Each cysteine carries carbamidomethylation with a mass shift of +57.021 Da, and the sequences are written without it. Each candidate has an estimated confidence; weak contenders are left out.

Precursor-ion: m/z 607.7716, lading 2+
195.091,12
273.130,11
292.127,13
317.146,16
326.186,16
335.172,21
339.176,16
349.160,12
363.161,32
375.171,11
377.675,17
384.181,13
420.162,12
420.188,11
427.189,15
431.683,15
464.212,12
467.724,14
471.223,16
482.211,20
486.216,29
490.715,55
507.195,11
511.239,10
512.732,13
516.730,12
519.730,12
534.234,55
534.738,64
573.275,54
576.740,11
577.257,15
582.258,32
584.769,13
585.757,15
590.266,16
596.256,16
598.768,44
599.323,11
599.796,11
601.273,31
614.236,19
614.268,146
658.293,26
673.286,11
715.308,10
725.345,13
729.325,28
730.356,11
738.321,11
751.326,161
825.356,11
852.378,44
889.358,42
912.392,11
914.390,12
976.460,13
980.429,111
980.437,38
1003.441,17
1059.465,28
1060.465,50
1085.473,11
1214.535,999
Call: FSGATHGACIGH
Match probability: 0.99
PTMs: only the fixed ones | Calculated mass: 1213.5298 Da | Precursor mass error: -1.0 ppm | Share of listed intensity explained: 74% | Backbone bonds with an ion: 10 of 11 | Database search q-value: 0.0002 | From protein: Dihydroxy-acid dehydratase (ilvD, B2UR52) | Organism: Akkermansia muciniphila | Neutral mass: 1213.529 Da | Termini: one end was not made by the enzyme
Fragment assignments: 326.186: y3 | 486.216: y4 | 614.268: y6 | 751.326: y7 | 852.378: y8 | 980.437: y10 | 490.715: y10(2+) | 534.234: y11(2+) | 292.127: b3 | 363.161: b4 | 464.212: b5 | 601.273: b6 | 658.293: b7 | 729.325: b8 | 889.358: b9 | 1059.465: b11 | 335.172: a4 | 573.275: a6 | 598.768: parent-H2O(2+) | 1214.535: parent | 317.146: internal SGAT | 534.738: y11(2+) 13C

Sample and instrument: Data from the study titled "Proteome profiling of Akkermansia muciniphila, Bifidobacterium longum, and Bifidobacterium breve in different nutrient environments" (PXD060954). The sample comes from Akkermansia muciniphila ATCC BAA-835. Cell pellets lysed in 8 M urea, reduced, FASP alkylation and trypsin digestion, C18 ZipTip desalting; nanoElute C18 (25 cm Aurora) separation on a timsTOF Pro in positive DDA-PASEF mode; spectral counting (NSAF) quantification. The sample: strain: ATCC BAA-835; treatment: monoculture; medium: BHI base medium; material: cell pellet; time: 24 h. Proteins were proteolysed with trypsin. Mass spectrometer used: timsTOF Pro.